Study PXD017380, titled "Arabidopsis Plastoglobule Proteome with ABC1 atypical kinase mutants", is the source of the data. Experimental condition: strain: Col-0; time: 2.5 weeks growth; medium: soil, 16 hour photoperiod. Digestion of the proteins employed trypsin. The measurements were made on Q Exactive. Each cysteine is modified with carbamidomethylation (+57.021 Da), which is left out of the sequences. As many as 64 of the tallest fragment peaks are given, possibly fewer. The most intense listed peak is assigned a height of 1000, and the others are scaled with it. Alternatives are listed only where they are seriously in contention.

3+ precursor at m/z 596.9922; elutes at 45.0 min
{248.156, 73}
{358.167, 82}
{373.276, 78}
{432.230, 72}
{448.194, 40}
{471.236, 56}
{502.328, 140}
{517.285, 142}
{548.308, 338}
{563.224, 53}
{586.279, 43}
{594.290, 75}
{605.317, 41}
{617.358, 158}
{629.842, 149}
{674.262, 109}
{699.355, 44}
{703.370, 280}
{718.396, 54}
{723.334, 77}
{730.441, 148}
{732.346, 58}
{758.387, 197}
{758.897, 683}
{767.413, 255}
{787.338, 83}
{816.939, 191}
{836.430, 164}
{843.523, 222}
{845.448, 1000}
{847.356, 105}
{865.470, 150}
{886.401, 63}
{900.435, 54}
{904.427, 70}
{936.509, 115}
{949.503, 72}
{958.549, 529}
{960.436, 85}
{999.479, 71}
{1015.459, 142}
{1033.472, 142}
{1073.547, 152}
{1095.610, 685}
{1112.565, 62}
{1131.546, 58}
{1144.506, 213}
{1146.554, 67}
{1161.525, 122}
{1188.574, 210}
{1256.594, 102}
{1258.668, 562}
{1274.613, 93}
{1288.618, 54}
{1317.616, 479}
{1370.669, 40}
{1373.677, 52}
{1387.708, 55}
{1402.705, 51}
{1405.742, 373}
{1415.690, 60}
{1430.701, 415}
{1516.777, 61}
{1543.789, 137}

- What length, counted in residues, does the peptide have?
  It contains 15 residues.

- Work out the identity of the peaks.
  373.276 y3 | 432.230 int GVQF | 502.328 y4 | 548.308 y9(2+) | 563.224 int FYHD | 617.358 y5 | 629.842 y10(2+) | 703.370 y11(2+) | 730.441 y6 | 758.387 y12-H2O(2+) | 758.897 y12-NH3(2+) | 767.413 y12(2+) | 816.939 y13(2+) | 836.430 y14-H2O(2+) | 843.523 y7 | 845.448 y14(2+) | 958.549 y8 | 1095.610 y9 | 1258.668 y10 | 1387.708 y11-H2O | 1405.742 y11 | 1516.777 y12-NH3

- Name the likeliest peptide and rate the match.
  VGVQFYHDLIDELLK, probability 0.99
Probable co-eluting peptide: SAPAFIELDTK/2 at m/z 596.32, with 605.317 y5 | 718.396 y6 | 865.470 y7 | 936.509 y8